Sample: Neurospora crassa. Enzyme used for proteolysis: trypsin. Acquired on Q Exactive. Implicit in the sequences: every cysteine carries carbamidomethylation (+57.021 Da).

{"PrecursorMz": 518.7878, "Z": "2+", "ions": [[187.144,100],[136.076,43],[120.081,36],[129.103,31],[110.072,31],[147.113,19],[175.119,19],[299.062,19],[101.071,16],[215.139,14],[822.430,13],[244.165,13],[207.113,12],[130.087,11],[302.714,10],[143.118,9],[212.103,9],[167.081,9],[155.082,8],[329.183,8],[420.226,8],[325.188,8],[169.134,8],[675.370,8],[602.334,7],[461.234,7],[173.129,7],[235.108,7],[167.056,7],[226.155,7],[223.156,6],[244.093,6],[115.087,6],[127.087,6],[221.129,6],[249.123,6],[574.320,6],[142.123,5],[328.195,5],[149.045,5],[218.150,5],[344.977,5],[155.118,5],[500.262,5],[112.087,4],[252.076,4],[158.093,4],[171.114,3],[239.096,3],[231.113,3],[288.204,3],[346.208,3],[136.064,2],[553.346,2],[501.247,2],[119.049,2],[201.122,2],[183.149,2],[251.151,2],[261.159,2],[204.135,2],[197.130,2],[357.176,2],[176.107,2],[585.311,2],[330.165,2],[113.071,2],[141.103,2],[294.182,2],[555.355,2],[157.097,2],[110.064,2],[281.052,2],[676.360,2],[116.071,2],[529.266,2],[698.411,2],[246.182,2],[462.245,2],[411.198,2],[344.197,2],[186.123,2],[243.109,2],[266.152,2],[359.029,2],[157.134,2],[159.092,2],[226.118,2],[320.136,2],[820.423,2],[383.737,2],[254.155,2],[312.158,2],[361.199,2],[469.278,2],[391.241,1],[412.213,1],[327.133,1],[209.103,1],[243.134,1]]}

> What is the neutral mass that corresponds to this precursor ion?
It is 1035.561 Da, since (m/z − 1.00728) × 2 gives that value.

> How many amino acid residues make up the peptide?
9 residues in total.

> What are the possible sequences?
1) TIFTLDQAK - near certain, 99%

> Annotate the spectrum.
a2 at 187.144 | F immonium at 120.081 | y1-H2O at 129.103 | y1 at 147.113 | Q immonium at 101.071 | b2 at 215.139 | y7 at 822.430 | y1-NH3 at 130.087 | y3-NH3 at 329.183 | y6 at 675.370 | y4 at 461.234 | y5 at 574.320 | y2 at 218.150 | y3 at 346.208 | y2-NH3 at 201.122 | b2-H2O at 197.130 | int(LDQ) at 357.176 | int(TLD) at 330.165 | b3-H2O at 344.197 | int(TLD-H2O) at 312.158

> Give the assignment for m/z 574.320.
The m/z 574.320 peak is y5, meaning the last 5 residues (LDQAK), charge 1+.